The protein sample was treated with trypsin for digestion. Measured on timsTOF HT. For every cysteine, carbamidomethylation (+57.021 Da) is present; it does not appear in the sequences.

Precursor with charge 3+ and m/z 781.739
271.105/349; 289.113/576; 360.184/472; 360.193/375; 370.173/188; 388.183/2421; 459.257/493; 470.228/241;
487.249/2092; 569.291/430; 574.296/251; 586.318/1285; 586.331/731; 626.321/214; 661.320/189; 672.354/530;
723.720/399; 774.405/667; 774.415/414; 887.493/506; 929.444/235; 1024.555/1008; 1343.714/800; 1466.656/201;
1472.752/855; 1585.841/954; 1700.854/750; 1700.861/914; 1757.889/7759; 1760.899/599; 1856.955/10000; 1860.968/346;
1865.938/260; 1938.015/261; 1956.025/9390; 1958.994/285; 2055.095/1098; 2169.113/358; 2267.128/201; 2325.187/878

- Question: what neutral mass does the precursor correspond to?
  A neutral mass of 2342.195 Da follows from (m/z − 1.00728) × 3.

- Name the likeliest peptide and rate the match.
  SSNVVVGDLEGYVHLLSQVDGR (0.99)

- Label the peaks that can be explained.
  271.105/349 b3-H2O; 289.113/576 b3; 360.184/472 n/a; 360.193/375 n/a; 370.173/188 b4-H2O; 388.183/2421 b4; 459.257/493 a5; 470.228/241 b5-NH3;
487.249/2092 b5; 569.291/430 b6-NH3; 574.296/251 y5; 586.318/1285 b6; 586.331/731 n/a; 626.321/214 b7-NH3; 661.320/189 y6; 672.354/530 y12++;
723.720/399 y20+++; 774.405/667 n/a; 774.415/414 y7; 887.493/506 y8; 929.444/235 n/a; 1024.555/1008 y9; 1343.714/800 y12; 1466.656/201 n/a;
1472.752/855 y13; 1585.841/954 y14; 1700.854/750 n/a; 1700.861/914 y15; 1757.889/7759 y16; 1760.899/599 n/a; 1856.955/10000 y17; 1860.968/346 n/a;
1865.938/260 n/a; 1938.015/261 y18-H2O; 1956.025/9390 y18; 1958.994/285 n/a; 2055.095/1098 y19; 2169.113/358 b21; 2267.128/201 n/a; 2325.187/878 n/a